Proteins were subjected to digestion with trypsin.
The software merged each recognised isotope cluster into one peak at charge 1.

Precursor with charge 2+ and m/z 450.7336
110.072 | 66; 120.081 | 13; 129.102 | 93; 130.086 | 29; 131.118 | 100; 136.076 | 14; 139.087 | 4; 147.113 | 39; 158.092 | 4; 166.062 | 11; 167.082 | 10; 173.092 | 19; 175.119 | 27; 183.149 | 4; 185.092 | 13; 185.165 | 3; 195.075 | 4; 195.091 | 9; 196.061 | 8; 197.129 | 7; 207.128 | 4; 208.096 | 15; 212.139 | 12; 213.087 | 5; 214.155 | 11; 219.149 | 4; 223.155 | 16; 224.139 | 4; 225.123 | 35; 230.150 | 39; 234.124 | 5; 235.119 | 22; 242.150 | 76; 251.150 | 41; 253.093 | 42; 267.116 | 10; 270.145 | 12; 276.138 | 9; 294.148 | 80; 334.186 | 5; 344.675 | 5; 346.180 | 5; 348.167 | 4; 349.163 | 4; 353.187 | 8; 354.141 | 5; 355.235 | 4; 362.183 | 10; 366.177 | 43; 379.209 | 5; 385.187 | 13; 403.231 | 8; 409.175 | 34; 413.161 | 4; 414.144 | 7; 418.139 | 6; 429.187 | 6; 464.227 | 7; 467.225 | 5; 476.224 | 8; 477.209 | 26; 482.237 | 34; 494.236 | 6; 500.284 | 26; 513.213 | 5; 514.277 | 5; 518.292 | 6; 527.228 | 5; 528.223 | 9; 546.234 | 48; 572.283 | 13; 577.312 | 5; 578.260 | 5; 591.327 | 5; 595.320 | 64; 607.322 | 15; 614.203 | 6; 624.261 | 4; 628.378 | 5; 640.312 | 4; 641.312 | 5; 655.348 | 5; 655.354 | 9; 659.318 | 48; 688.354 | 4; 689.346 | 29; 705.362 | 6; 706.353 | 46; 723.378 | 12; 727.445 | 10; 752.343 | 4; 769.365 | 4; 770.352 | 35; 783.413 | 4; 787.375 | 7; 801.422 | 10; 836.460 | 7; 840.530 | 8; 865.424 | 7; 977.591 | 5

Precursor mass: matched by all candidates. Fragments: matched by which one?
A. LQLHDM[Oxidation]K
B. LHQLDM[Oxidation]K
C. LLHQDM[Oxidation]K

A fits best. In terms of matched b and y ions, the counts are 9 for A, 7 for B and 5 for C.

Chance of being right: 0.99
Marked peaks: 129.102 [y1-H2O+]; 294.148 [y2+]; 242.150 [b2+]; 110.072 [Imm-H]; 595.320 [y5-CH4SO+]; 659.318 [y5+]; 546.234 [y4+]; 366.177 [LHD internal]; 230.150 [y2-CH4SO+]; 147.113 [y1+]; 770.352 [y6-NH3+]; 225.123 [b2-NH3+]; 482.237 [y4-CH4SO+]; 409.175 [y3+]; 130.086 [y1-NH3+]; 607.322 [b5+]; 385.187 [y6-H2O++]; 723.378 [y6-CH4SO+]; 214.155 [a2+]; 276.138 [y2-H2O+]; 528.223 [y4-H2O+]; 787.375 [y6+]; 494.236 [QLHD internal]; 513.213 [LHDM[Oxidation] internal]; 641.312 [y5-H2O+]; 379.209 [QLH internal]; 769.365 [y6-H2O+]; 355.235 [b3+]; 224.139 [b2-H2O+]